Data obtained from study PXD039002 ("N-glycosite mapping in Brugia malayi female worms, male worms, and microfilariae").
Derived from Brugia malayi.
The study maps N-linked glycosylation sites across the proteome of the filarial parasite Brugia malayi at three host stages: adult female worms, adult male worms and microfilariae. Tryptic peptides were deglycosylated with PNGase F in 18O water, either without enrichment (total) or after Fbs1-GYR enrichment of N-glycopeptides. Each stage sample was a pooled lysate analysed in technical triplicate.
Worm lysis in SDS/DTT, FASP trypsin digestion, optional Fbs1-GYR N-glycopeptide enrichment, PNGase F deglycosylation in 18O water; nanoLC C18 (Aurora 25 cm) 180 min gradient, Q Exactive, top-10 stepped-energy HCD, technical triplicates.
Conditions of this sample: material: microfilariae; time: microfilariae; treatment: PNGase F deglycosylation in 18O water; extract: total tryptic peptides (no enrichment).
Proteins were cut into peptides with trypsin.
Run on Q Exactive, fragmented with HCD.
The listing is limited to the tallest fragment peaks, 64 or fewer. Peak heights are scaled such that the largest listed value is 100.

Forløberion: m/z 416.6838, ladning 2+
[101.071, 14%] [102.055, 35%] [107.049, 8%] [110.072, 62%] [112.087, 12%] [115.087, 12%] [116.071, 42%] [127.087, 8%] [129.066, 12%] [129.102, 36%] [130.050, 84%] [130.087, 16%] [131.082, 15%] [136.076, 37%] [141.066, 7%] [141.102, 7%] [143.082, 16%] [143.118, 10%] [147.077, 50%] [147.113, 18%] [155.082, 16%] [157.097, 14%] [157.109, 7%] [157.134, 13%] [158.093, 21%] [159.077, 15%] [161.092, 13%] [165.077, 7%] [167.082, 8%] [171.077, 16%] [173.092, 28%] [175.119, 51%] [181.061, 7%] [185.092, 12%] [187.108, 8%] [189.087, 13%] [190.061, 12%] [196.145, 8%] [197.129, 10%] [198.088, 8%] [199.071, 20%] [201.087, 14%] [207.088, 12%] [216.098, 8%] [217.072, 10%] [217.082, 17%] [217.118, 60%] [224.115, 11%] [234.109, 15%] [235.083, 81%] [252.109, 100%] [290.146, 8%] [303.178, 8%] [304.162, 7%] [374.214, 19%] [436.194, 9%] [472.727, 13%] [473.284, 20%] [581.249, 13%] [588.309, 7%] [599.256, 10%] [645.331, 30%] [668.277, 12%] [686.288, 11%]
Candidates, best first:
- NHPSYSQ | probable
Modifications: none | Molecular formula: C35H49N11O13 | Measured neutral mass: 831.353 Da | Termini: one end was not made by the enzyme | Residues whose order the peaks leave open: N1-H2, P3-S4
What each peak is:
101.071: imm. Q
110.072: imm. H
129.066: y1-H2O
130.050: y1-NH3
136.076: imm. Y
147.077: y1
216.098: y2-H2O
217.082: y2-NH3
224.115: a2
234.109: y2
235.083: b2-NH3
252.109: b2
436.194: b4
599.256: b5
668.277: b6-H2O
686.288: b6